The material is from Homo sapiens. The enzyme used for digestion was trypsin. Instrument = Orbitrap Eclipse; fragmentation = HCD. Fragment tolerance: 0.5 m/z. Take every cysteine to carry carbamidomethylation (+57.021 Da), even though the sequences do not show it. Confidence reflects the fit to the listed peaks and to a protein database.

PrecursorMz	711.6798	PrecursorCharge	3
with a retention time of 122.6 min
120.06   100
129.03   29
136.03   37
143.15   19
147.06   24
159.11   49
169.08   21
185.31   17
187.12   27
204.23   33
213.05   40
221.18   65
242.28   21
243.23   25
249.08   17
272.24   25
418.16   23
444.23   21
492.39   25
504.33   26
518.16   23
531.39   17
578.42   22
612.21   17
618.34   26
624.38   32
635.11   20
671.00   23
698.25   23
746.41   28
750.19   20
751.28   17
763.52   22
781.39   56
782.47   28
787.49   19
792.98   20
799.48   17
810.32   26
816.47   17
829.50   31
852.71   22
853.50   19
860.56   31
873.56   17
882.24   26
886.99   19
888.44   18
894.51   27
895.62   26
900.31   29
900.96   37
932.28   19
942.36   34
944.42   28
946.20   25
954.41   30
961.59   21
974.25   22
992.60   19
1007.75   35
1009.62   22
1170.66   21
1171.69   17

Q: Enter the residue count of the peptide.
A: Residue count: 18.

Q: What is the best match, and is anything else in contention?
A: GEM[Oxidation]TDLYHYIISYIVDGK (confidence 98%)

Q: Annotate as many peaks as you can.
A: 136.03 is Y immonium | 147.06 is y1 | 159.11 is a2 | 169.08 is b2-H2O | 187.12 is b2 | 204.23 is y2 | 418.16 is y4 | 504.33 is y9++ | 531.39 is y5 | 763.52 is y7-H2O | 781.39 is y7 | 782.47 is y7 13C | 894.51 is y8 | 900.96 is y15++ | 974.25 is y16++ | 1007.75 is y9 | 1170.66 is y10 | 1171.69 is y10 13C

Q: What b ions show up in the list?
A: b2.

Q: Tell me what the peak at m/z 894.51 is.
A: m/z 894.51 is due to y8, that is, the last 8 residues (ISYIVDGK), charge 1+.

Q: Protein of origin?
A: Pregnancy-specific beta-1-glycoprotein 9 (PSG9, Q00887), residues 70 to 87.